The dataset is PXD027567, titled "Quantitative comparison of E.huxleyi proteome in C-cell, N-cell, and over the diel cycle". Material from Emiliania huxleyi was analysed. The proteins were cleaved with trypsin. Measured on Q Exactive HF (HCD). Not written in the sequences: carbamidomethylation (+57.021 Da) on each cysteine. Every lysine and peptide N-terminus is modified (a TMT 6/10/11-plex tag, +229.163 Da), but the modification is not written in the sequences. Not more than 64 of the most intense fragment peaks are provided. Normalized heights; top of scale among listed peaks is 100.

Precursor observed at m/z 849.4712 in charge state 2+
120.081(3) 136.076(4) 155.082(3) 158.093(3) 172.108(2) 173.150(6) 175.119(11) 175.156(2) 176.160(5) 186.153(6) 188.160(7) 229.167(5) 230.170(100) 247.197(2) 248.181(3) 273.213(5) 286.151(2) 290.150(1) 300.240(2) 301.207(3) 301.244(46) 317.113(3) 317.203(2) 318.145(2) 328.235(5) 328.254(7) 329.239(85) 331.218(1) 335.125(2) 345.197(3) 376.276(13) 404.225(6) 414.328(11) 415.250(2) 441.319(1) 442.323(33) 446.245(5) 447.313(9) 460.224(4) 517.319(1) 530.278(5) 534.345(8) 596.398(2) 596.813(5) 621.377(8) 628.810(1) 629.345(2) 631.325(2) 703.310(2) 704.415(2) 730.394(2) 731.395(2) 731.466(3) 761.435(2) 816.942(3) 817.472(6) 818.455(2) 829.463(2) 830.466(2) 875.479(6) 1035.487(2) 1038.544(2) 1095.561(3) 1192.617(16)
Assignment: VIPGYGGGM(+15.99)SSAK 99%
Theoretical neutral mass: 1696.9224 Da
Matched intensity: 74%
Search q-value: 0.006
From protein: Enoyl-ACP reductase (EMIHUDRAFT_462385, R1DPI9)
Residues: 229-241
Organism: Emiliania huxleyi
Ion assignments:
* 136.08 = immonium Y
* 155.08 = int. PG
* 230.17 = cleaved tag
* 301.24 = a(1)
* 318.15 = int. PGY
* 329.24 = b(1)
* 376.28 = y(1)
* 414.33 = a(2)
* 442.32 = b(2)
* 447.31 = y(2)
* 517.32 = y(3)-NH3
* 534.35 = y(3)
* 596.40 = b(4)
* 596.81 = y(11)-CH4SO^2
* 621.38 = y(4)
* 628.81 = y(11)^2
* 704.42 = y(5)-CH4SO
* 761.44 = y(6)-CH4SO
* 817.47 = precursor-CH4SO^2
* 818.46 = y(7)-CH4SO
* 875.48 = y(8)-CH4SO
* 1038.54 = y(9)-CH4SO
* 1095.56 = y(10)-CH4SO
* 1192.62 = y(11)-CH4SO
Apparently also in the isolation window: ANDTVVIYADTQR (2+), giving y(1) 175.12, y(3) 404.23, b(2) 415.25, b(3) 530.28, b(4) 631.33, b(5) 730.39, b(6) 829.46